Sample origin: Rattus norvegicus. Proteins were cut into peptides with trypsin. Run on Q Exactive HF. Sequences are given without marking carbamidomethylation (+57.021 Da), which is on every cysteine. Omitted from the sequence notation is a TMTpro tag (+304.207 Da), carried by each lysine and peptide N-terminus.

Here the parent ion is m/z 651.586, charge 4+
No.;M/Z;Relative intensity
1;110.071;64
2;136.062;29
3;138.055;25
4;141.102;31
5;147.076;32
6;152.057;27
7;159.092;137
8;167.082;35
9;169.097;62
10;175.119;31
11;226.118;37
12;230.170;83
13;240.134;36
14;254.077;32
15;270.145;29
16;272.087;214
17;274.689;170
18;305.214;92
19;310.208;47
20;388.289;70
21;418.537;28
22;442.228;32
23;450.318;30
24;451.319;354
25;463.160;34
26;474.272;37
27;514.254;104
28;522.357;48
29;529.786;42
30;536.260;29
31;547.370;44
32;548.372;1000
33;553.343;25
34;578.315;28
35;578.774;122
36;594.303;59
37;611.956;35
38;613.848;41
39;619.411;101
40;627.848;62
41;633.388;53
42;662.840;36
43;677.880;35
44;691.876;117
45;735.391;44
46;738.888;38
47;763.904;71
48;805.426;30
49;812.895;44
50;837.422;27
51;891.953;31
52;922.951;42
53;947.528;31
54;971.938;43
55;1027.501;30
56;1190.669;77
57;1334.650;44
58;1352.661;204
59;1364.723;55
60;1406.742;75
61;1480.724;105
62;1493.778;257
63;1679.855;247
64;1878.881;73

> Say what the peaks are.
y1 (451.319) | y2 (548.372) | y2(2+) (274.689) | b5 (1027.501) | b5(2+) (514.254) | b6(2+) (578.774) | b7(3+) (418.537) | b8 (1352.661) | b9 (1480.724) | b11(2+) (812.895) | b14(2+) (971.938) | b6-H3PO4(2+) (529.786) | b7-H3PO4(2+) (578.315) | b8-H2O (1334.650) | b8-H3PO4(2+) (627.848) | b9-H3PO4(2+) (691.876) | b10-H3PO4(2+) (735.391) | b11-H3PO4(2+) (763.904) | b12-H3PO4(2+) (837.422) | b14-CH4SO (1878.881) | b14-H3PO4(2+) (922.951) | intact tag (305.214)

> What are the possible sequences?
RRS(+79.97)QDEPVQSGM(+15.99)NGIPK
Confidence: 0.99
Other possibilities: none in contention